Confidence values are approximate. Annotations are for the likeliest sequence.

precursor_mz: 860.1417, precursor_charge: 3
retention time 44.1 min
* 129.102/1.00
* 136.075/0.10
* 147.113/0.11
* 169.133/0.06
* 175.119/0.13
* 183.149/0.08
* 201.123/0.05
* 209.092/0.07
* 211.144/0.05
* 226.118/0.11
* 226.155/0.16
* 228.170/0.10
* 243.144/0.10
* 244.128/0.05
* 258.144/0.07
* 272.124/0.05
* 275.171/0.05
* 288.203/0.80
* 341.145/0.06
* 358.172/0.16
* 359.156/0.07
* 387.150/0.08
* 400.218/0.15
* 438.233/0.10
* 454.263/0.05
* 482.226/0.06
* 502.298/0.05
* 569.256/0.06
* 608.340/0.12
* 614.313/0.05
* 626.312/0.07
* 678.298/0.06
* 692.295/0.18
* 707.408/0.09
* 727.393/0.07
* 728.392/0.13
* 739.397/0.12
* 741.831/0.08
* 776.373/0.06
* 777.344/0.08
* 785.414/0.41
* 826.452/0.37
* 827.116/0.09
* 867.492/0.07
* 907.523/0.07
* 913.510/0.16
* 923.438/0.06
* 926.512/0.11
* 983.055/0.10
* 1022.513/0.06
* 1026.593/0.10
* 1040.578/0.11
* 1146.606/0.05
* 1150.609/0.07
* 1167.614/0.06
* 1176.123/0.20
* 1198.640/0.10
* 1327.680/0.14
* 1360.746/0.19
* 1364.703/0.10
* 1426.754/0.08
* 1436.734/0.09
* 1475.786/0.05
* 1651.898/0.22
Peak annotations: y1 175.12; int(IS) 201.12; b2-NH3 211.14; int(PK) 226.16; b2 228.17; int(GDV) 272.12; y2 288.20; int(GDVD) 387.15; b4 400.22; int(PKVE) 454.26; y4 502.30; b6 614.31; int(PKVEGD) 626.31; b7 727.39; y6 728.39; y7 785.41; y15(2+) 826.45; y23(3+) 827.12; y8 913.51; y17(2+) 926.51; y18(2+) 983.06; y9 1026.59; y22-NH3(2+) 1167.61; y22(2+) 1176.12; y11 1198.64; y12 1327.68; y13 1426.75; y15 1651.90
Proposed sequence: VKGDVDISLPKVEGDLKGPEVDIR (prob. 99%)
Monoisotopic mass: 2577.4014 Da | Error: +0.7 ppm | Bonds covered: 16 of 23 | Taxon: Homo sapiens

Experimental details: Organism: Homo sapiens. Conditions of this sample: clinical group: histologically normal; time: fetal; material: heart; extract: basic reversed-phase peptide fractionation; method: basic reversed-phase fractionation, LTQ Orbitrap Elite; fraction: 02. Digestion: trypsin. Precursor fragmentation: HCD.